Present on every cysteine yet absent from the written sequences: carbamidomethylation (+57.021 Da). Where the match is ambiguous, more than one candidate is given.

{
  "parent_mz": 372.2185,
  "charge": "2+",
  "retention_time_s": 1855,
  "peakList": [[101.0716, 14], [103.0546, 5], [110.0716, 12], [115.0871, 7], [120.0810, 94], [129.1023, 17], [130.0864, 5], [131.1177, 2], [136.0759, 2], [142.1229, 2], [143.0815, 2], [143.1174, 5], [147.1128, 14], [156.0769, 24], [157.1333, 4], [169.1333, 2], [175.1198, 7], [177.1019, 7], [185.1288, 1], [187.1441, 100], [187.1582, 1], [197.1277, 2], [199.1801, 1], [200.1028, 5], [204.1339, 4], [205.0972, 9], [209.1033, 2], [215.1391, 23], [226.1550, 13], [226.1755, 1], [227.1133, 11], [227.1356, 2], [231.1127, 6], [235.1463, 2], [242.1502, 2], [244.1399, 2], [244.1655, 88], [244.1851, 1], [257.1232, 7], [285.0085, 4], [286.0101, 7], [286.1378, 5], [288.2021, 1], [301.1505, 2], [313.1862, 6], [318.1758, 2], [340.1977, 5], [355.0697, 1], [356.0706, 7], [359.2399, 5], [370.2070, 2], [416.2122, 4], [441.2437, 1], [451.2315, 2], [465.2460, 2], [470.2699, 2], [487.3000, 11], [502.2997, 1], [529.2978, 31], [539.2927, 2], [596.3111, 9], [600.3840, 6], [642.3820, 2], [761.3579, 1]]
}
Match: TLLGDPK
Estimated confidence: near certain
Molecular formula: C33H58N8O11
Calculated monoisotopic mass: 742.4225 Da
Intensity explained: 48%
Cleavages seen: 5 of 6
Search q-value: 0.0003
Precursor neutral mass: 742.422 Da
Identified fragments: 187.1441 [a2] | 244.1655 [y2] | 529.2978 [y5] | 215.1391 [b2] | 129.1023 [y1-H2O] | 147.1128 [y1] | 226.1550 [y2-H2O] | 130.0864 [y1-NH3] | 286.1378 [int. LGD] | 416.2122 [y4] | 642.3820 [y6] | 197.1277 [b2-H2O]

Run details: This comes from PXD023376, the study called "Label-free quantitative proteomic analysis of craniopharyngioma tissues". The material is from Homo sapiens. The sample: material: tumor tissue; clinical group: papillary craniopharyngioma. The proteins had been digested by trypsin. Instrument: Q Exactive Plus; fragmentation: HCD.